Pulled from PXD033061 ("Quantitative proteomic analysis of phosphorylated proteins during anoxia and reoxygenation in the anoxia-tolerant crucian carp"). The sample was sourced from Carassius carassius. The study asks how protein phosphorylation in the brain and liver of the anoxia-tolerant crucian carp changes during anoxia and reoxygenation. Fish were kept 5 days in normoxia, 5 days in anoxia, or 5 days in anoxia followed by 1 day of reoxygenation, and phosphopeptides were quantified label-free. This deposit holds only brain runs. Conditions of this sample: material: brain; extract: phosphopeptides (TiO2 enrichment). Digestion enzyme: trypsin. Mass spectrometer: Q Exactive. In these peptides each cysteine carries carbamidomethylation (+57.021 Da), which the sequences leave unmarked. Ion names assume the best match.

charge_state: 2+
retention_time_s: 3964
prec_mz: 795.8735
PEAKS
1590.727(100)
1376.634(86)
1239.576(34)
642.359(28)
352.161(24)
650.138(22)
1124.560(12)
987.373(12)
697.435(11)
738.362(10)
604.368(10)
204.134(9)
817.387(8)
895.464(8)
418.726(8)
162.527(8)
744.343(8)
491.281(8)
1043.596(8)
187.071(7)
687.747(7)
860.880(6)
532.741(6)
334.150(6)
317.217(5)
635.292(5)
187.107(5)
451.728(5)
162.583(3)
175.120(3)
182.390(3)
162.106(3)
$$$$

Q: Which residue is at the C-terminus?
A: K, that is, lysine.

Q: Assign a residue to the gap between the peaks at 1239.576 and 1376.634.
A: The difference is 137.058, which corresponds to histidine (H), residue mass 137.059.

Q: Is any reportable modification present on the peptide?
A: The answer is no.

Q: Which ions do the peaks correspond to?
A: a2 (187.107), y2 (204.134), y3 (317.217), b3-H2O (334.150), b3 (352.161), y5 (491.281), y6 (604.368), y13++ (738.362), b8 (987.373), y10 (1124.560), y11 (1239.576), y12 (1376.634), prec (1590.727)

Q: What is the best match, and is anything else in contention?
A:
  DVHDDQNYLSSLGK (99%)

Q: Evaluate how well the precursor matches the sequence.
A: Error +0.2 ppm vs. calculated m/z 795.8734.

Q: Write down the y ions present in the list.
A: y2, y3, y5, y6, y10, y11, y12 and y13.

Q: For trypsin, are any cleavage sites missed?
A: None were missed.